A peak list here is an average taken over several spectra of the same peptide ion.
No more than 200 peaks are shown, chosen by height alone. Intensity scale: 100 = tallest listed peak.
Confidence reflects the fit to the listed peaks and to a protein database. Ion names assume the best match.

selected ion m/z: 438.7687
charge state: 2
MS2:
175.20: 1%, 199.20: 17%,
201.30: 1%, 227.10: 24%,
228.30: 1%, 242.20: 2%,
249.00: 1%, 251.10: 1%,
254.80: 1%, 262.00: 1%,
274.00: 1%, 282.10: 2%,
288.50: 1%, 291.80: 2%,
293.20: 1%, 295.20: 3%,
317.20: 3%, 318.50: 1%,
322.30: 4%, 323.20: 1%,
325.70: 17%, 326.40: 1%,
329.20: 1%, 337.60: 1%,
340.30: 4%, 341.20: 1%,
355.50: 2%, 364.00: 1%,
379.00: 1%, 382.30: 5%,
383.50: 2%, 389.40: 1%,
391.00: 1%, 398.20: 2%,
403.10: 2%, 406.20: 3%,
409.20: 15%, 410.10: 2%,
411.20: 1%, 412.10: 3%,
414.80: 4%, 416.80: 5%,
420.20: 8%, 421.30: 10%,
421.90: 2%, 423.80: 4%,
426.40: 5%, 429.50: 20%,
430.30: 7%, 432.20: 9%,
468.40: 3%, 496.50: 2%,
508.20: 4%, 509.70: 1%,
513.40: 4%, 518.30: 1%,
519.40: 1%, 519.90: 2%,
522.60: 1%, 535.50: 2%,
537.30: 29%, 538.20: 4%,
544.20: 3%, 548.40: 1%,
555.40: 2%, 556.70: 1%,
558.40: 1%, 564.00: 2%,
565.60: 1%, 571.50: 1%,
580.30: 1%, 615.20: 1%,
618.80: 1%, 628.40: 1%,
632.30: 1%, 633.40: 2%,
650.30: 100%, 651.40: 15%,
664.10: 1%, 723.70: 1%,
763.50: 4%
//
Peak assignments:
409.20	y3
537.30	y4
650.30	y5
325.70	y5(2+)
763.50	y6
382.30	y6(2+)
227.10	b2
340.30	b3
468.40	b4
199.20	a2
429.50	prec-H2O(2+)
410.10	y3 iso1
538.20	y4 iso1
651.40	y5 iso1
Candidate: LLLQSFR [confident, 99%]
Modifications: none | Formula: C41H69N11O10 | Explained intensity: 65% | Cleavages seen: 4 of 6 | Source protein: Uncharacterized protein C211.03 (SPBC211.03c, Q9P7R8) | Protein positions: 633-639 | Residues the ladder does not order: S5-R7

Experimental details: The sample was obtained from Schizosaccharomyces pombe. MS/MS fragmentation: CID. Fragment masses are of low resolution, good to about 0.5 m/z.